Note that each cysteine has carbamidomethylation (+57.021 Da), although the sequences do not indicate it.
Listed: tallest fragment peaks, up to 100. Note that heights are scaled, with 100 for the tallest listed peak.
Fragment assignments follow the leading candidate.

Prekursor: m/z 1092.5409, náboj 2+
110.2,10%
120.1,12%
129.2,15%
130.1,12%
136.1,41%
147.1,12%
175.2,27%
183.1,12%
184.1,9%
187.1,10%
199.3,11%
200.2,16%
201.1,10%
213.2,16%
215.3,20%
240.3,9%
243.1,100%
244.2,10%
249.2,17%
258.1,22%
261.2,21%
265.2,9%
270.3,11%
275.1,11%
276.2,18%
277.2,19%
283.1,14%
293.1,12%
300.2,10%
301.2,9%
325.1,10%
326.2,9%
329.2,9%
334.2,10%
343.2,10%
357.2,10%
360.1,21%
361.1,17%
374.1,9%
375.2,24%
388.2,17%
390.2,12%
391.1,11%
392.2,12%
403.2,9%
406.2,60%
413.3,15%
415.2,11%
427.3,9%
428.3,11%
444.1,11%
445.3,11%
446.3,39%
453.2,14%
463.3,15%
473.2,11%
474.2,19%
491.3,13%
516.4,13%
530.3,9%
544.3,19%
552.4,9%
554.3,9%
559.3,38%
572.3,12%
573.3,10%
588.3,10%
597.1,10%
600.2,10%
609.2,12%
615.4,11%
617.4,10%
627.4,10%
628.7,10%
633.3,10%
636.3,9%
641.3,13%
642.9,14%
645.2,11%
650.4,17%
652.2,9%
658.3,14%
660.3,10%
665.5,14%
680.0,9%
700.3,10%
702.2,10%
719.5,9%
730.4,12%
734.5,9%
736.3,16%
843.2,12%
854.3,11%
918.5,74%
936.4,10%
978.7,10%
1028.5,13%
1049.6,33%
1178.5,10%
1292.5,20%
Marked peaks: b2 = 243.1, y8 = 918.5, b3 = 406.2, imm. Y = 136.1, y4 = 446.3, y5 = 559.3, y9 = 1049.6, y3 = 375.2, y2-H2O = 258.1, y11 = 1292.5, y2 = 276.2, b3-H2O = 388.2, y6 = 658.3, a4 = 491.3, y1 = 147.1, b6-H2O = 615.4, y10 = 1178.5, b6 = 633.3, y3-H2O = 357.2
Candidate: IEYLGGCVNEMPYVLAVEK [99%]
Calculated monoisotopic mass: 2183.0643 Da
Intensity explained: 37%
Bond coverage: 13 of 18
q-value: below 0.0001
Residues whose order the peaks leave open: I1-E2, L4-G6, C7-V8, P12-Y13

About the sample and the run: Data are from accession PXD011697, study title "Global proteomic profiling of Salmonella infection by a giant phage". Organism: Salmonella phage SPN3US. Conditions of this sample: material: cells; medium: M9CA medium with glucose. Peptides were generated by digestion with trypsin. For these measurements the instrument was Orbitrap Fusion Lumos. Expect fragment mass errors of up to 0.5 m/z.